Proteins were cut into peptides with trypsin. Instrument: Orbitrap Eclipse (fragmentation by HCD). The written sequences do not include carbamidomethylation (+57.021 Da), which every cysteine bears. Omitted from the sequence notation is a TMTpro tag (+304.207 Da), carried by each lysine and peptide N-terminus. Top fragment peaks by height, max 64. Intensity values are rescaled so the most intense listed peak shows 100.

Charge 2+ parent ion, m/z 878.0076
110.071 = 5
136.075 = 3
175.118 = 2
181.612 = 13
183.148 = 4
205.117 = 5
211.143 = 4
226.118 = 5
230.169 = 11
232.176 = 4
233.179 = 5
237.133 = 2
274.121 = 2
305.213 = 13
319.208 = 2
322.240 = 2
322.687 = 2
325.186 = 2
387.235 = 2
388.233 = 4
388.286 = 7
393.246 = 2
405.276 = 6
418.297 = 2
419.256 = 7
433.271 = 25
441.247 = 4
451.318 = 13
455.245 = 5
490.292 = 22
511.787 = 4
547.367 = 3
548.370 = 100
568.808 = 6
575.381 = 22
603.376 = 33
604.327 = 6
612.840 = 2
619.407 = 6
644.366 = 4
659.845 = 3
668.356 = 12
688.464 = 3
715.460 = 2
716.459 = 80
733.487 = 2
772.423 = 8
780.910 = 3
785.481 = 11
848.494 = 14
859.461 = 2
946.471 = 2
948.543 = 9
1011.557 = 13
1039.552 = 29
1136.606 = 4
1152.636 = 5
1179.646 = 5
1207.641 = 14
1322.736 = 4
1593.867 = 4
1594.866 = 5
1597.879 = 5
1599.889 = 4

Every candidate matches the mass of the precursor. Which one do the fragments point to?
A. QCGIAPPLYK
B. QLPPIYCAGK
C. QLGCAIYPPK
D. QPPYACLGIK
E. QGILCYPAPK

E - QGILCYPAPK. In terms of matched b and y ions, the counts are 3 for A, 3 for B, 7 for C, 3 for D and 12 for E.

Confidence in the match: 0.99
Fragment assignments:
451.318	y1
548.370	y2
619.407	y3
1152.636	y7
1322.736	y9
433.271	b1
490.292	b2
603.376	b3
716.459	b4
1039.552	b6
1136.606	b7
1207.641	b8
859.461	b5-NH3
405.276	a1
575.381	a3
688.464	a4
1011.557	a6
1179.646	a8
274.121	internal-LC
136.075	imm. Y
305.213	tag ion